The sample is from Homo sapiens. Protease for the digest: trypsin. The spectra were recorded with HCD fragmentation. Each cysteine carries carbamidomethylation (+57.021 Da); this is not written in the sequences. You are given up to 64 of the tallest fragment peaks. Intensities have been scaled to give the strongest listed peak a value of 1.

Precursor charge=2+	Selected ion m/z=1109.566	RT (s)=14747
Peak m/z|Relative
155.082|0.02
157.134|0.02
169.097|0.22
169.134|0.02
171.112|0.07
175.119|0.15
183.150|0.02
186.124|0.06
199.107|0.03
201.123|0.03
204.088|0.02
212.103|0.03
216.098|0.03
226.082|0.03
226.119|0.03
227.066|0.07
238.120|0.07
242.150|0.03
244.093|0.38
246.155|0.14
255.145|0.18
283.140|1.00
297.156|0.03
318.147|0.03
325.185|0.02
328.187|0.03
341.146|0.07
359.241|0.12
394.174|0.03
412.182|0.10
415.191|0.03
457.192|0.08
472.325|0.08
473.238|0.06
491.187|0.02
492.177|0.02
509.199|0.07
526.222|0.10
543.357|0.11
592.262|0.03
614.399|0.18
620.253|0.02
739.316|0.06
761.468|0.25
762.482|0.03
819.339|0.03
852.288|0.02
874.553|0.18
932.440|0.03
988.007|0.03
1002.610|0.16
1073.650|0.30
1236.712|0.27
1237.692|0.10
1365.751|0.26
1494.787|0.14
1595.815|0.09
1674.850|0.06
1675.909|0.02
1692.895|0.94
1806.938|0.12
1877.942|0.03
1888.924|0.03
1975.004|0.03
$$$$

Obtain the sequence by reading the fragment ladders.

Precursor (2+) at m/z 1109.566: neutral mass 2217.117 Da.

Take water plus a proton (19.018) as the start and read the y series from the C-terminus:
y1 175.119: +156.101 = R
y2 246.155: +71.036 = A
y3 359.241: +113.086 = L/I
y4 472.325: +113.084 = L/I
y5 543.357: +71.032 = A
y6 614.399: +71.042 = A
y7 761.468: +147.069 = F
y8 874.553: +113.085 = L/I
y9 1002.610: +128.057 = Q
y10 1073.650: +71.040 = A
y11 1236.712: +163.062 = Y
y12 1365.751: +129.039 = E
y13 1494.787: +129.036 = E
y15 1692.895: +198.108 = tentatively P + T, order unknown
y16 1806.938: +114.043 = N
From the last y ion to the intact peptide (MH+): 411.19 = an open gap

b series from the N-terminal end, starting value H+ (1.007):
b2 244.093: +243.086 = tentatively D + Q, or E + N, or G + W, order unknown
b3 341.146: +97.053 = P
b4 412.182: +71.036 = A
b5 526.222: +114.040 = N

Combined: [243.086 Da]PAN[198.108 Da]EEYAQLFAALLAR. These steps give only the mass of each gap. L is written for L/I.

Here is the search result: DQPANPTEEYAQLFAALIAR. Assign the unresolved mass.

243.086 = DQ (calculated 243.086)
198.108 = PT (calculated 198.100)
The peptide's calculated mass is 2217.107 Da.

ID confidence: confident
Peak identities:
175.119 → y1
246.155 → y2
359.241 → y3
472.325 → y4
543.357 → y5
614.399 → y6
761.468 → y7
874.553 → y8
1002.610 → y9
1073.650 → y10
1236.712 → y11
1365.751 → y12
1494.787 → y13
1692.895 → y15
1806.938 → y16
988.007 → y18(2+)
244.093 → b2
341.146 → b3
412.182 → b4
526.222 → b5
226.082 → b2-18
227.066 → b2-17
394.174 → b4-18
509.199 → b5-17
216.098 → a2
169.097 → PA internal
171.112 → PT-28 internal
199.107 → PT internal
212.103 → NP internal
226.119 → QP internal
242.150 → QL internal
283.140 → PAN internal
297.156 → QPA internal
457.192 → PTEE internal
620.253 → PTEEY internal